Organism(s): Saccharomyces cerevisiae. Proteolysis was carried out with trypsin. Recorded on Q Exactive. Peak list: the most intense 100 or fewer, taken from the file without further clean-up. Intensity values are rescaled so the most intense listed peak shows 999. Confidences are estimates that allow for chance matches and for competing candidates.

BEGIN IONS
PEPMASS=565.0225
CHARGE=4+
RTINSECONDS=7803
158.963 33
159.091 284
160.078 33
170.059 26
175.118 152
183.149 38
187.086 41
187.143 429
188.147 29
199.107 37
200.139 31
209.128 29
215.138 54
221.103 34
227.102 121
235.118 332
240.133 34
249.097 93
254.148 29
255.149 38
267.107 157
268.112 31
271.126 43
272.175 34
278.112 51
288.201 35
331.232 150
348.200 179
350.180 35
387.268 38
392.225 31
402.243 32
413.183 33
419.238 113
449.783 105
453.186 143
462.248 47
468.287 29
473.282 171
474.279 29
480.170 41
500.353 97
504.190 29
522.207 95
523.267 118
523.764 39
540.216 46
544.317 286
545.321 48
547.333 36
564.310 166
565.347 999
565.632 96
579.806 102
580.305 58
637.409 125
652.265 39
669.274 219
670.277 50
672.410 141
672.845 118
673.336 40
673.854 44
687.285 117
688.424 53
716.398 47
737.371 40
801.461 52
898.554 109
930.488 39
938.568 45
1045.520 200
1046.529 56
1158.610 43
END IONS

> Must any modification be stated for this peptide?
None to report.

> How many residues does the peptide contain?
Length: 18 residues.

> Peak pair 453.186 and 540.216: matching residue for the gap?
A residue mass of 87.032, that of serine (S), matches the observed gap of 87.030.

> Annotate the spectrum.
y1 at 175.118, y3 at 402.243, y4 at 473.282, y5 at 544.317, y6 at 672.410, y7 at 801.461, y8 at 930.488, y9 at 1045.520, y9^2 at 523.267, y10 at 1158.610, y10^2 at 579.806, y11^2 at 672.845, y12^2 at 737.371, b2 at 267.107, b3 at 453.186, b4 at 540.216, b5 at 687.285, y7-18^2 at 392.225, b2-18 at 249.097, b4-18 at 522.207, b5-18 at 669.274, int. PE-28 at 199.107, int. KA at 200.139, int. PE at 227.102, int. PEW at 413.183, imm W at 159.091, b2 isotope at 268.112, y9^2 isotope at 523.764, y5 isotope at 545.321, y10^2 isotope at 580.305, b5-18 isotope at 670.277, y9 isotope at 1046.529

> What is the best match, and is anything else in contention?
EHWSFPEWIDEEKAAQVR
Est. probability: 99%
Next best: n/a

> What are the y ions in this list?
y1, y3, y4, y5, y6, y7, y8, y9, y10, y11 and y12.

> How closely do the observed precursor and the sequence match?
We calculate m/z 565.0223, so the error is +0.4 ppm.